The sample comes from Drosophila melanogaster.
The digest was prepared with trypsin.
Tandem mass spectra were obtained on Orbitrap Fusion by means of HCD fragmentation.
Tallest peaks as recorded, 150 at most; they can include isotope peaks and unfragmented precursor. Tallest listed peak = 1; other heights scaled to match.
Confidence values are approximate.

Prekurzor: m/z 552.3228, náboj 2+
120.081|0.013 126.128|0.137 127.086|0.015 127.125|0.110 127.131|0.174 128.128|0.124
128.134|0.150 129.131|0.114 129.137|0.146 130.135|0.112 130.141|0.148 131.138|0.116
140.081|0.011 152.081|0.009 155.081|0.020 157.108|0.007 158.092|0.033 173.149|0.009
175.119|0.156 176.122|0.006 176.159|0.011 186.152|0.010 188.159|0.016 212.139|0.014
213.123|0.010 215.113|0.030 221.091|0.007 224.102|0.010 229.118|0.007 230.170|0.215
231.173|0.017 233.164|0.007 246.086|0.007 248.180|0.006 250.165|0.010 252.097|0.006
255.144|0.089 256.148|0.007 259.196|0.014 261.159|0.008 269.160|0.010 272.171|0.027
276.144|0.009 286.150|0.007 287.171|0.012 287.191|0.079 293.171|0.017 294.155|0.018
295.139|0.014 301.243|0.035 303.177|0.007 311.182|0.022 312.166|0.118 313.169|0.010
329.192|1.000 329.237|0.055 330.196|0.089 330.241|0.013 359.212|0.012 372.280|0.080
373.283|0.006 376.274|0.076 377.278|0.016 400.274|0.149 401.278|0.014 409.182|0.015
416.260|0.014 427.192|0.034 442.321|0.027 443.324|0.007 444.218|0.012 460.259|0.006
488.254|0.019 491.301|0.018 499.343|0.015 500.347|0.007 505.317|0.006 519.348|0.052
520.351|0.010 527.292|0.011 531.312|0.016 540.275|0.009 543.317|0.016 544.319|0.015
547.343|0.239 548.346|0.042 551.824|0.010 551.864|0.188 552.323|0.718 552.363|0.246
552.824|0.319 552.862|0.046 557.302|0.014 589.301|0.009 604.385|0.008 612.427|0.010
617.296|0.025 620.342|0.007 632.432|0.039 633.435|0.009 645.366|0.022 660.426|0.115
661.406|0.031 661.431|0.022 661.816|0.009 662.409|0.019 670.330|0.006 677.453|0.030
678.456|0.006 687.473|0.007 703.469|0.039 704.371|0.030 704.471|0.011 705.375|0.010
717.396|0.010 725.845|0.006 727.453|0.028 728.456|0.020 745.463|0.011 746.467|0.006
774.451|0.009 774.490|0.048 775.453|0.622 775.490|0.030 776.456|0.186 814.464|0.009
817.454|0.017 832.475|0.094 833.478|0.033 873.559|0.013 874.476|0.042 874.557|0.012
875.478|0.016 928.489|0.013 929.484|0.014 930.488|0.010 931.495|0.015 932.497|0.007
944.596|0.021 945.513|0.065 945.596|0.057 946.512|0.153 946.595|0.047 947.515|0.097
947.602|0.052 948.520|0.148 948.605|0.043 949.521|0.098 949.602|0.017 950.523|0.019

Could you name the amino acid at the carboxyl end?
R, that is, arginine.

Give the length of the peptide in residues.
8 residues in total.

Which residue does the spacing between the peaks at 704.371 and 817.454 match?
They sit 113.083 apart, and that matches leucine or isoleucine (L/I) (residue mass 113.084).

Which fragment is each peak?
- 329.192: y3
- 552.323: p^2
- 775.453: b5
- 552.824: p^2 iso1
- 547.343: b3
- 230.170: intact tag
- 776.456: b5 iso1
- 127.131: tag reporter
- 175.119: y1
- 128.134: tag reporter
- 400.274: b2
- 130.141: tag reporter
- 129.137: tag reporter
- 126.128: tag reporter
- 128.128: tag reporter
- 312.166: y3-17
- 131.138: tag reporter
- 660.426: b4
- 129.131: tag reporter
- 130.135: tag reporter
- 127.125: tag reporter
- 832.475: b6
- 330.196: y3 iso1
- 255.144: y2-17
- 372.280: a2
- 287.191: b1
- 519.348: a3
- 548.346: b3 iso1
- 632.432: a4
- 427.192: y4-17
- 158.092: y1-17
- 833.478: b6 iso1
- 704.371: y6
- 272.171: y2
- 661.431: b4 iso1
- 311.182: y3-18
- 155.081: int GP
- 817.454: y7
- 231.173: intact tag iso1
- 543.317: p-18^2
- 127.086: int GP-28
- 401.278: b2 iso1
- 259.196: a1
- 557.302: y5
- 120.081: immonium F
- 444.218: y4
- 313.169: y3-17 iso1
- 705.375: y6 iso1
- 520.351: a3 iso1
- 633.435: a4 iso1
- 540.275: y5-17
- 814.464: b6-18
- 261.159: int LF
- 233.164: int LF-28
- 229.118: int LD
- 157.108: y1-18
- 256.148: y2-17 iso1
- 176.122: y1 iso1
- 373.283: a2 iso1

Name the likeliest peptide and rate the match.
1) (tmt)-GLFLDGPR (prob. 99%)

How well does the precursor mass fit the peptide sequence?
Calculation gives m/z 552.3242, hence an error of -2.5 ppm.

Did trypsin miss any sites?
There are none.

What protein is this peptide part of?
5'-nucleotidase domain-containing protein 1 (Nt5a, Q961B3), residues 166 to 173.